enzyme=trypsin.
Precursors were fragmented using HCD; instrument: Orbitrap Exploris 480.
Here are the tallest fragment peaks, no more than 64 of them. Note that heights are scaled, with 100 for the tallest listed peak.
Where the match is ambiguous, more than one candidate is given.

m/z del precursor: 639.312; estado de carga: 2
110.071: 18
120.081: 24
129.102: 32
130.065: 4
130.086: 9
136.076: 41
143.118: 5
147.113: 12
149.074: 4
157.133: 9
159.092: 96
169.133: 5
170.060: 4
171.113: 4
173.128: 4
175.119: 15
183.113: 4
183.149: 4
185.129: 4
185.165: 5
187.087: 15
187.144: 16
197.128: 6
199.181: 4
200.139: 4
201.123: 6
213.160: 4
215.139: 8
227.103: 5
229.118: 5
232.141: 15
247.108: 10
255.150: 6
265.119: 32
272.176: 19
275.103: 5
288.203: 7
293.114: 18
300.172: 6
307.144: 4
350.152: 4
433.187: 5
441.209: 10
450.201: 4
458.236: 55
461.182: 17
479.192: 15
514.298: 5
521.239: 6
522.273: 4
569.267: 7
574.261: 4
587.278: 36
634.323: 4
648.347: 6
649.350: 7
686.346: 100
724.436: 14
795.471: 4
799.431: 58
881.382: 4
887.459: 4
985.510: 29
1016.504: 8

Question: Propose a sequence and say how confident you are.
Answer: EYWIVEPEGR
Estimated probability: 99%

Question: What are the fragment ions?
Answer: 136.076 = Y immonium, 159.092 = W immonium, 175.119 = y1, 185.165 = internal-IV-CO, 201.123 = internal-VE-CO, 213.160 = internal-IV, 227.103 = internal-EP, 229.118 = internal-VE, 232.141 = y2, 265.119 = a2, 272.176 = internal-WI-CO, 275.103 = b2-H2O, 293.114 = b2, 300.172 = internal-WI, 350.152 = internal-YW, 441.209 = y4-NH3, 458.236 = y4, 461.182 = b3-H2O, 479.192 = b3, 569.267 = y5-H2O, 574.261 = b4-H2O, 587.278 = y5, 686.346 = y6, 799.431 = y7, 985.510 = y8

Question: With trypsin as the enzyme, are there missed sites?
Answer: Missed cleavages: none.

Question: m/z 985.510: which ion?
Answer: The ion y8 gives the peak at m/z 985.510; it corresponds to the last 8 residues (WIVEPEGR), charge 1+.

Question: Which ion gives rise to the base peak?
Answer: Ion: y6. m/z: 686.346. Corresponds to the last 6 residues (VEPEGR), charge 1+.